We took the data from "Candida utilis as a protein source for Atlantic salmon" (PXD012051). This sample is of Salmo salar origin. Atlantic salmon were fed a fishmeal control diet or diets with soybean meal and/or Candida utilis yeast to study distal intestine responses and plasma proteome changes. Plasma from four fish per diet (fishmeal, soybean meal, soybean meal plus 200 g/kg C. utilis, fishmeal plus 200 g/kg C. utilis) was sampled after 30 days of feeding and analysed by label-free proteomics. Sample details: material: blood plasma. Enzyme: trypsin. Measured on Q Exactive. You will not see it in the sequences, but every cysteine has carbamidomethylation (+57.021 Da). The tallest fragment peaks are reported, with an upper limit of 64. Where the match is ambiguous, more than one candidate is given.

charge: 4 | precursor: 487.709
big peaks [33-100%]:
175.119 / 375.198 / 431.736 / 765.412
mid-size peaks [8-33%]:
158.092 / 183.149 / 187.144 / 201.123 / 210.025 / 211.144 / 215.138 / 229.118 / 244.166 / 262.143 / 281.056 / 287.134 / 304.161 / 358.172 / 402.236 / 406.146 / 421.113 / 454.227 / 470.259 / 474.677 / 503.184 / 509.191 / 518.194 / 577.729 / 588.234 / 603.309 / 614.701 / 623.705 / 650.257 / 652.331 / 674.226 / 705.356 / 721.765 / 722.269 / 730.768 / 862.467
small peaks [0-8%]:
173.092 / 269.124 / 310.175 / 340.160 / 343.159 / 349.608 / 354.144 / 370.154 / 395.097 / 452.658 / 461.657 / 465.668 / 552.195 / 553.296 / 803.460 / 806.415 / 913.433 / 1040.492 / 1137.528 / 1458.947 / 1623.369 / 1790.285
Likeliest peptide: LTSNAGNDHSFYDLAER plus a calcium ion in place of two protons (+37.947 Da), site not determined (prob. 90%)
Measured neutral mass: 1946.807 Da
Interpreted peaks:
158.092 y1-NH3
175.119 y1
187.144 a2
201.123 internal DL-CO
215.138 b2
229.118 internal DL
287.134 y2-NH3
304.161 y2
358.172 y3-NH3
375.198 y3
465.668 b9-H2O++
474.677 b9++
509.191 b10-H2O++
518.194 b10++
603.309 y5
721.765 b13-H2O++
722.269 b13-H2O++ 13C
730.768 b13++
913.433 y7
1137.528 y9